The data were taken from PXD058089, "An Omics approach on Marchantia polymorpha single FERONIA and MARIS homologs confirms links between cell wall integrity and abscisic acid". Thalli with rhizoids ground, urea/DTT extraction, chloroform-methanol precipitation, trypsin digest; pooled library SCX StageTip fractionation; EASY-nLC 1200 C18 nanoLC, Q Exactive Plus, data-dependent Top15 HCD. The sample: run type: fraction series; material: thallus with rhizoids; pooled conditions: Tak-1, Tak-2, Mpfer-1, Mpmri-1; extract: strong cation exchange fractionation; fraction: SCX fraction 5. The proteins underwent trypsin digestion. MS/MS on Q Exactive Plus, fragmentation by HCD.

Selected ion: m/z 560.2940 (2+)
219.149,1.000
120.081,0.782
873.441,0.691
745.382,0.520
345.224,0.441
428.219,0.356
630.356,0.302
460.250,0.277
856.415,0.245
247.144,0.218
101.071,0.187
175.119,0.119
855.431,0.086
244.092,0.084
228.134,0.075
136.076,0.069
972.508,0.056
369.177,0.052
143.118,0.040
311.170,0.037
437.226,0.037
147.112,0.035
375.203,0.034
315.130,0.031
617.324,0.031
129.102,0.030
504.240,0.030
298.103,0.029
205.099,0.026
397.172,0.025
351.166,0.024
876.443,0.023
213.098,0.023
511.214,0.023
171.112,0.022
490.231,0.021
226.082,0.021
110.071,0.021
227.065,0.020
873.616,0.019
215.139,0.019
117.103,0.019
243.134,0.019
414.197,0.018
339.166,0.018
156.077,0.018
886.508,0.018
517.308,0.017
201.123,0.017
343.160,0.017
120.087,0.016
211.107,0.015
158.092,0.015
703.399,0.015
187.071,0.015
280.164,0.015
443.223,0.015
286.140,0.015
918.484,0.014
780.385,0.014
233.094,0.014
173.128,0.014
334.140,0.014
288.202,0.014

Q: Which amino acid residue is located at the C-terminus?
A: The residue is arginine (R).

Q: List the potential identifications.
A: FVQDAVDGLR
ID confidence: 0.99
Competing matches: -

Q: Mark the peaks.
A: y1 175.119 | y2 288.202 | y3 345.224 | y4 460.250 | y5++ 280.164 | y6 630.356 | y7 745.382 | y8 873.441 | y8++ 437.226 | y9 972.508 | b2 247.144 | b3 375.203 | b4 490.231 | y1-NH3 158.092 | y4-NH3 443.223 | y8-H2O 855.431 | y8-NH3 856.415 | y8-H2O++ 428.219 | a2 219.149 | int(AV-CO) 143.118 | int(AV) 171.112 | int(DA) 187.071 | int(VQ) 228.134 | int(QD) 244.092 | int(DAV) 286.140 | int(QDA) 315.130 | int(VQD) 343.160 | int(VQDA) 414.197 | immonium Q 101.071 | immonium F 120.081

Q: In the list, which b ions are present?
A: b2, b3 and b4.